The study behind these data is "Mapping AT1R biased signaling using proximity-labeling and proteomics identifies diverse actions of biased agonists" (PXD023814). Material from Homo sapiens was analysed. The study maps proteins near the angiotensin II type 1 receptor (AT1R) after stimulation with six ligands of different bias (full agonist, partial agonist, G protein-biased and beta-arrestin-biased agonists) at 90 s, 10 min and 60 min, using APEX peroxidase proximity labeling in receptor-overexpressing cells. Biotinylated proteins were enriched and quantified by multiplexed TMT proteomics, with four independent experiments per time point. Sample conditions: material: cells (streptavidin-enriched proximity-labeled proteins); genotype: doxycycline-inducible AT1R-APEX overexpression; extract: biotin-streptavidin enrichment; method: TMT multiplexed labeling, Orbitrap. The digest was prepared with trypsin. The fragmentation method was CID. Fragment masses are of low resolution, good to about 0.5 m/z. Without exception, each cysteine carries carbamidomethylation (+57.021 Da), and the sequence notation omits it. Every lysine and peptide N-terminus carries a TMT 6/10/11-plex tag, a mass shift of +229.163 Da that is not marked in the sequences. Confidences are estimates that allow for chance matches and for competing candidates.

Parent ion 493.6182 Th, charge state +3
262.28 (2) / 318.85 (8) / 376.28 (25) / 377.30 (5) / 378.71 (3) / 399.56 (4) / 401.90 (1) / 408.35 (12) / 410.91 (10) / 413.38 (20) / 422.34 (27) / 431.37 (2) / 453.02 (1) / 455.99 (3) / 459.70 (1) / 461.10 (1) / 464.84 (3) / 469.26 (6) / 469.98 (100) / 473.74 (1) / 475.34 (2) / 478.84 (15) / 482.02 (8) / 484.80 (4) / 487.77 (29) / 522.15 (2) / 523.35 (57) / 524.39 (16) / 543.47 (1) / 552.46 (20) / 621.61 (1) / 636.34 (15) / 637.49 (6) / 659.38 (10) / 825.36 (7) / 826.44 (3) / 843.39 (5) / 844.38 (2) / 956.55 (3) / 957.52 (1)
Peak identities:
262.28	y2 2+
318.85	y3 2+
376.28	y1
377.30	y1 isotope
378.71	b4 2+
410.91	y5 2+
413.38	b5-H2O 2+
422.34	b5 2+
469.98	b6-H2O 2+
478.84	b6 2+
487.77	parent-H2O 3+
523.35	y2
524.39	y2 isotope
552.46	b7 2+
636.34	y3
637.49	y3 isotope
659.38	b3
825.36	b5-H2O
843.39	b5
844.38	b5 isotope
956.55	b6
957.52	b6 isotope
Candidate: EWNPSLFK (prob. 98%)
Modified residues: only the fixed ones | Bond coverage: 5 of 7 | Protein's organism: Homo sapiens | Observed mass: 1477.833 Da